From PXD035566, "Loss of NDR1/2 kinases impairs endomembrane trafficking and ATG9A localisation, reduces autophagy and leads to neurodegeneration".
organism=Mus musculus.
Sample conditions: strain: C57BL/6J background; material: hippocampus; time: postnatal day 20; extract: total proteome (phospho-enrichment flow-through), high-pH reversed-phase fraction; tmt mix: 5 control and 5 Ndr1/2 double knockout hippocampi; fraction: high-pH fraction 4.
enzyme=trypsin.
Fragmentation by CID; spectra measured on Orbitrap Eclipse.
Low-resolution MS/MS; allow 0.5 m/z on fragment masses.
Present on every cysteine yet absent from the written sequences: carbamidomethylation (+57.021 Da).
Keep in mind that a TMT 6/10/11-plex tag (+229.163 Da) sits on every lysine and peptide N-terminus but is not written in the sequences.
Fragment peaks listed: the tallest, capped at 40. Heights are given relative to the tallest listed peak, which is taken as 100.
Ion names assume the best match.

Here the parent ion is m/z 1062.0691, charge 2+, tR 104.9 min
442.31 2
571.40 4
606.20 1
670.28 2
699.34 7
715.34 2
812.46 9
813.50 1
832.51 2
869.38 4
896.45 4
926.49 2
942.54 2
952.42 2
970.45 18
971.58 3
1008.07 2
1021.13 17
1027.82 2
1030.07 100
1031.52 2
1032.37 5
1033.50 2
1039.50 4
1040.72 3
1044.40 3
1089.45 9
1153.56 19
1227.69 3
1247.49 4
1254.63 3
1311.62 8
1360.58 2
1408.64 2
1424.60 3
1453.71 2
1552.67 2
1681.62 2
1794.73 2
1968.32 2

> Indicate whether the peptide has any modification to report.
Yes, as follows: oxidation on M13.

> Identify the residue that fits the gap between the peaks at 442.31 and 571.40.
A difference of 129.09 is observed; it matches glutamate (E), residue mass 129.04.

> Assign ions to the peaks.
y(3)+ at 670.28 | y(5)+ at 896.45 | y(7)+ at 1153.56 | y(8)+ at 1254.63 | y(9)+ at 1311.62 | y(10)+ at 1424.60 | b(2)+ at 442.31 | b(3)+ at 571.40 | b(4)+ at 699.34 | b(5)+ at 812.46 | b(6)+ at 869.38 | b(7)+ at 970.45 | b(9)+ at 1227.69 | b(11)+ at 1453.71 | y(6)-NH3+ at 1039.50 | a(7)+ at 942.54 | b(5)+ isotope at 813.50 | b(7)+ isotope at 971.58

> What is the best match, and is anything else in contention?
VIEQLGTPCPEFM[Oxidation]K
Probability: 0.99
Also possible: none

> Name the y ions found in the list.
y3, y5, y7, y8, y9 and y10.

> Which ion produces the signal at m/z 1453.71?
The identity of the m/z 1453.71 peak is b(11)+: the first 11 residues (VIEQLGTPCPE), charge 1+.